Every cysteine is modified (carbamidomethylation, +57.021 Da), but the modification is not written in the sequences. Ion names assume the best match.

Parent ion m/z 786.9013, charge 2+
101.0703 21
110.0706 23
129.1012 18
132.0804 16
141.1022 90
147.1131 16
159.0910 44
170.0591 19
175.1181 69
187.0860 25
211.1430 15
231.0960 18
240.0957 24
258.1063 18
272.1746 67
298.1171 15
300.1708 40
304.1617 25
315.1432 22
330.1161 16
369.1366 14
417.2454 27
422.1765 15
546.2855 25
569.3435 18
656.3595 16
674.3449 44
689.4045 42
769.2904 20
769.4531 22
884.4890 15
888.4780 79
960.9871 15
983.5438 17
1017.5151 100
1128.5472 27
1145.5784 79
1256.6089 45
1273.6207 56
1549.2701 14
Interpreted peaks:
175.1181	y1
304.1617	y2
417.2454	y3
546.2855	y4
674.3449	y5
888.4780	y7
1017.5151	y8
1145.5784	y9
1273.6207	y10
300.1708	b2
1128.5472	y9-NH3
1256.6089	y10-NH3
272.1746	a2
231.0960	internal ET
240.0957	internal QE-H2O
258.1063	internal QE
315.1432	internal WQ
101.0703	Q immonium
159.0910	W immonium
Proposed peptide: LWQQETLQELER
Probability: 98%
Formula: C69H109N19O23
Theoretical neutral mass: 1571.7944 Da
Precursor error: -4.0 ppm
Bonds covered: 9 of 11
Residues whose order the peaks leave open: L1-W2, T6-L7

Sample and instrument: Sample conditions: run type: standard. Fragmentation by HCD. Origin: chemical peptide synthesis.